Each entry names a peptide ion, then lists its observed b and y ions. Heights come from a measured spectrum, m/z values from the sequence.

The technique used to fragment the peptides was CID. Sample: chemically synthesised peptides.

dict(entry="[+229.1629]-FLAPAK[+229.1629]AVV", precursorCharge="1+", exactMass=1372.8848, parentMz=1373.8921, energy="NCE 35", mz_array=[490.3227,561.3598,645.4497,658.4125,716.4868,729.4497,813.5396,884.5767,997.6607,1086.7075,1157.7446,1256.8131], intensity_array=[70,190,60,10,10,50,709,230,170,649,759,999], label=["b2","b3","y4","b4","y5","b5","y6","y7","y8","b6","b7","b8"])

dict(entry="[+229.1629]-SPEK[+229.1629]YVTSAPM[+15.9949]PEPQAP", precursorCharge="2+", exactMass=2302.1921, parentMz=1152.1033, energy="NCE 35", mz_array=[412.2191,541.2617,638.3144,711.4056,759.9321,785.3498,833.4498,882.4026,900.5555,946.4974,953.4397,994.0059,995.0238,1040.4717,1059.0531,1063.6188,1094.5717,1162.6873,1263.7349,1350.7670,1403.6511,1421.8041,1518.8568,1665.8922,1760.9091,1762.9449,1891.9875], intensity_array=[90,10,90,60,20,20,170,230,40,370,60,10,60,30,340,110,999,60,70,90,110,490,30,180,10,10,90], label=["y4","y5","y6","b9²⁺","b10²⁺","y7","b11²⁺","y8","b4","b13²⁺","y9","y16²⁺","b14²⁺","y10","b15²⁺","b5","b16²⁺","b6","b7","b8","y13","b9","b10","b11","y14","b12","b13"])

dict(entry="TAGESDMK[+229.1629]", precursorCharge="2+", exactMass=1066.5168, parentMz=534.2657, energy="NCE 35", mz_array=[173.0921,230.1135,355.1912,359.1561,376.2757,419.7125,446.1881,448.2233,483.7418,507.3162,561.2151,622.3431,692.2556,709.3752,838.4178,895.4393], intensity_array=[120,90,70,320,849,100,160,509,120,559,200,430,170,999,110,320], label=["b2","b3","y4²⁺","b4","y1","y5²⁺","b5","y6²⁺","y7²⁺","y2","b6","y3","b7","y4","y5","y6"])

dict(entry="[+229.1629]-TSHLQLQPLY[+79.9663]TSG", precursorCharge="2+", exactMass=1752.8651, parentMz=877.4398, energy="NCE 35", mz_array=[455.2714,507.1487,519.3007,555.3088,567.8271,624.3691,668.3929,712.3345,717.2855,745.8839,796.4515,839.9238,845.3441,909.5355,958.4282,1037.5941,1086.4867,1199.5708,1247.7310], intensity_array=[30,20,100,80,20,170,70,10,679,400,220,80,130,210,30,999,20,10,50], label=["b6²⁺","y4","b7²⁺","b3","b8²⁺","b9²⁺","b4","y12²⁺","y6","b10²⁺","b5","b12²⁺","y7","b6","y8","b7","y9","y10","b9"])

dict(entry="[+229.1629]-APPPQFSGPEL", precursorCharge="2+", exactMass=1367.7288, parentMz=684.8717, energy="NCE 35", mz_array=[301.2073,358.1973,398.2601,415.2187,495.3128,502.2508,649.3192,720.4242,867.4926,874.4305,954.5247,971.4833,1011.5461,1068.5360], intensity_array=[709,480,30,270,10,729,260,340,999,10,509,20,859,769], label=["b1","y3","b2","y4","b3","y5","y6","b5","b6","y8","b7","y9","b8","y10"])

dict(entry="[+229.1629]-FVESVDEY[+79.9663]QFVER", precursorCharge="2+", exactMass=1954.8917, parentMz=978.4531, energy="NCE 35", mz_array=[304.1616,377.2386,403.2299,476.3070,525.7183,550.2984,583.2317,605.3496,632.7659,676.2819,678.3569,692.3817,790.3375,791.4501,906.4770,921.3866,1035.5197,1050.4292,1165.4562,1264.5245,1278.5493,1351.5566,1406.6078,1480.5991,1553.6763,1579.6676,1652.7446,1781.7872], intensity_array=[20,380,30,290,20,70,10,440,20,20,50,260,80,300,999,689,280,460,370,170,80,310,70,80,70,190,110,160], label=["y2","b1","y3","b2","y7²⁺","y4","y8²⁺","b3","y9²⁺","y10²⁺","y5","b4","y12²⁺","b5","b6","y6","b7","y7","y8","y9","b8","y10","b9","y11","b10","y12","b11","b12"])

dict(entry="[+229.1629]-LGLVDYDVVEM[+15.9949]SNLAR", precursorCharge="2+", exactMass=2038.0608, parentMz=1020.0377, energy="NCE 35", mz_array=[400.2757,513.3598,612.4282,727.4551,1005.5454,1034.5299,1104.6139,1203.6823,1312.6201,1332.7249,1427.6471], intensity_array=[111,222,222,999,444,222,222,111,444,222,111], label=["b2","b3","b4","b5","b7","y9","b8","b9","y11","b10","y12"])

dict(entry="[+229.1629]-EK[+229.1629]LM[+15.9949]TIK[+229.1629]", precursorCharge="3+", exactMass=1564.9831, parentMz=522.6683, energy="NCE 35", mz_array=[245.1835,358.7390,359.2128,376.2757,415.2810,425.7671,488.7987,489.3598,539.3226,590.4075,595.8646,604.3961,716.4707,737.4429,850.5269], intensity_array=[36,285,535,678,749,143,999,571,392,500,500,606,36,143,71], label=["y2²⁺","b2²⁺","b1","y1","b3²⁺","y5²⁺","b4²⁺","y2","b5²⁺","y3","b6²⁺","y6²⁺","b2","y4","y5"])